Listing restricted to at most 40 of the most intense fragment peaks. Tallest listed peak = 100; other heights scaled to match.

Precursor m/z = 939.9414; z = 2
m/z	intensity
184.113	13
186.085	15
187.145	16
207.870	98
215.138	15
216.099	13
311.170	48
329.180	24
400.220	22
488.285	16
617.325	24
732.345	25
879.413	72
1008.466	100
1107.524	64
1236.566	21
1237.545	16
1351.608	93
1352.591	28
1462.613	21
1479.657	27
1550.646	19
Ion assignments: 186.085: internal-NA; 187.145: a2; 215.138: b2; 216.099: internal-TN; 311.170: b3-H2O; 329.180: b3; 400.220: b4; 488.285: y4; 617.325: y5; 732.345: y6; 879.413: y7; 1008.466: y8; 1107.524: y9; 1236.566: y10; 1351.608: y11; 1462.613: y12-NH3; 1479.657: y12
Suggested sequence: LTNAQDEVEFDENNIK 99%
Modifications: none; Monoisotopic mass: 1877.8643 Da; Precursor mass error: +2.1 ppm; Explained intensity: 78%; Bonds covered: 11 of 15; Protein: Penicillin binding protein (RAM_47625, A0A9R0PB82); Residues: 672-687; Species: Amycolatopsis mediterranei; Observed mass: 1877.868 Da

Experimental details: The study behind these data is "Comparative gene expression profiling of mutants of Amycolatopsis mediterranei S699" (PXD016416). The sample comes from Amycolatopsis mediterranei S699. Sample details: material: cells. Peptides were produced with trypsin as the protease. The mass spectrometer used for acquisition was Q Exactive.